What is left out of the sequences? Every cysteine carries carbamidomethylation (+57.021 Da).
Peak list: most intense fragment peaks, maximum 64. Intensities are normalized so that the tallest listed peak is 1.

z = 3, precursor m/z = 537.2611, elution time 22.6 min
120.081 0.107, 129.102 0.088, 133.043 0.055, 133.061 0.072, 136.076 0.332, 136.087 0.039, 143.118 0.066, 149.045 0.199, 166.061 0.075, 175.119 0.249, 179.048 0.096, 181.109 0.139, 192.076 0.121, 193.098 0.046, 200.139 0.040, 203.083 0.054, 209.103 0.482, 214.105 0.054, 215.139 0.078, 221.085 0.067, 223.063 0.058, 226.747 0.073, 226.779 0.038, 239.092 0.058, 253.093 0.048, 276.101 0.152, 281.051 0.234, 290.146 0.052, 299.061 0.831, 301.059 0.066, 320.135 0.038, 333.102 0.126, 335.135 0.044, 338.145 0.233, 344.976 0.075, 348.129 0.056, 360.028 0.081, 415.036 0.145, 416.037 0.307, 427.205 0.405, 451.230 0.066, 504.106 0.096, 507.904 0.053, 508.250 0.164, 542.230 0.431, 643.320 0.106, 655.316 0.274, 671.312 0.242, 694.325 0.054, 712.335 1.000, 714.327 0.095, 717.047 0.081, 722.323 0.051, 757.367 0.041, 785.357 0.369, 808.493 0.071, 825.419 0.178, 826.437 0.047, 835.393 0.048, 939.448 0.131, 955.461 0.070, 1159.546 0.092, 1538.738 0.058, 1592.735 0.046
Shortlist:
1) AHELGYNLGIDHDR (99%)
Mods: none | Elemental formula: C69H104N22O23 | Calculated monoisotopic mass: 1608.7645 Da | Bond coverage: 13 of 13 | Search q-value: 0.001 | From protein: BATXSVMPII5 (A0A1L8D675) | Residues: 329-342 | Precursor neutral mass: 1608.761 Da | Peptide ends: one end was not made by the enzyme | Stretches of unproven order: none
Peak annotations: 136.076 immonium Y, 175.119 y1, 181.109 a2, 209.103 b2, 214.105 y3^2+, 253.093 int. DH, 290.146 y2, 320.135 b3-H2O, 335.135 int. GYN, 338.145 b3, 427.205 y3, 451.230 b4, 508.250 b5, 542.230 y4, 643.320 a6, 655.316 y5, 671.312 b6, 694.325 y6-H2O, 712.335 y6, 785.357 b7, 825.419 y7, 955.461 b9, 1159.546 y10, 1538.738 y13

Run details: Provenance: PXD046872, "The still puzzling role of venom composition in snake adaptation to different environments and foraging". Venoms from five sympatric pit viper species (Bothrocophias hyoprora, Bothrops taeniatus, Bothrops bilineatus smaragdinus, Bothrops brazili, Bothrops atrox) collected in the wild in the Amazon rainforest were compared. The aim was to see whether venom composition relates to arboreal versus terrestrial habitat or to species dispersal. Venom gland transcriptomes served as the database for shotgun proteomics of venoms pooled per species, each injected three times. Recorded for this sample: material: venom (pooled per species); extract: in-solution tryptic digest (FASP); setting: wild-caught, Amazon rainforest. The digestion used trypsin. Spectrometer: Orbitrap Exploris 480.